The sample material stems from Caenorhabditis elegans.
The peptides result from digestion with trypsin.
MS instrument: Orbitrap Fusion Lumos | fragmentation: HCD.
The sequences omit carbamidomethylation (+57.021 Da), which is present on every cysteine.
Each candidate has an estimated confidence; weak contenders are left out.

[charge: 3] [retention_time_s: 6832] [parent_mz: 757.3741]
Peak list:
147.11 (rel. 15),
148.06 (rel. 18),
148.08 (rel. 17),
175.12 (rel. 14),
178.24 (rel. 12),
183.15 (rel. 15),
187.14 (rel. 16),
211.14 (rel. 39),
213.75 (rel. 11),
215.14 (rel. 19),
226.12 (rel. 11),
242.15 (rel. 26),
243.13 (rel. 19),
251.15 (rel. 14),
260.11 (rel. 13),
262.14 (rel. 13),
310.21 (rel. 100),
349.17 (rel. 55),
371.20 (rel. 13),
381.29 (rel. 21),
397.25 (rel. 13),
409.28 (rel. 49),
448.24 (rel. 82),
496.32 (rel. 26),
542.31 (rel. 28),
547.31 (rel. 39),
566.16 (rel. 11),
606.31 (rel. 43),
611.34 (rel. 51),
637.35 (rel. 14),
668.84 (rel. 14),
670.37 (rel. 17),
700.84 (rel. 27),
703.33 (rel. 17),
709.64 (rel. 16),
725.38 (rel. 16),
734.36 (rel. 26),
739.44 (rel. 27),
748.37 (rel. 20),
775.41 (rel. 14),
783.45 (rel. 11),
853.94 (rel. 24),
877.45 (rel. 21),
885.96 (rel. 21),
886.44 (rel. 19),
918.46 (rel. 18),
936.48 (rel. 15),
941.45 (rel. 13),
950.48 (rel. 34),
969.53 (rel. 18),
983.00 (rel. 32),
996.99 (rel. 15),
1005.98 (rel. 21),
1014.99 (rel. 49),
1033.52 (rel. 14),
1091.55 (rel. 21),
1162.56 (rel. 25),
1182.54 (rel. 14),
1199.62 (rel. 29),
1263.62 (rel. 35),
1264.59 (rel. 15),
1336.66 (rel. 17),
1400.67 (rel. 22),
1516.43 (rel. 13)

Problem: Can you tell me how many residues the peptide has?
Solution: Residue count: 21.

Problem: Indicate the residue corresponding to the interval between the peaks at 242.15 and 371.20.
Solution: Subtraction gives 129.05, which matches the residue mass of glutamate (E) (129.04).

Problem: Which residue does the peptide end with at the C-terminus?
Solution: Arginine, written R.

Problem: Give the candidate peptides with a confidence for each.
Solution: GAIEESAVLHTEGELQGLNM(+15.99)R
ID confidence: high, 99%

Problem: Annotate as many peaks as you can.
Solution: {"175.12": "y1", "242.15": "b3", "371.20": "b4", "542.31": "y5-CH4SO", "606.31": "y5", "668.84": "y12-CH4SO++", "670.37": "y6-CH4SO", "700.84": "y12++", "703.33": "b14-H2O++", "734.36": "y6", "748.37": "y13-H2O++", "783.45": "y7-CH4SO", "877.45": "y16-NH3++", "885.96": "y16++", "941.45": "y17-H2O++", "950.48": "y17++", "969.53": "y9-CH4SO", "983.00": "y18-CH4SO++", "1005.98": "y18-H2O++", "1014.99": "y18++", "1033.52": "y9", "1162.56": "y10", "1199.62": "y11-CH4SO", "1263.62": "y11", "1400.67": "y12"}

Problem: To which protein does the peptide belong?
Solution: Probable isocitrate dehydrogenase [NAD] subunit beta, mitochondrial (idhb-1, Q93353), residues 107 to 127.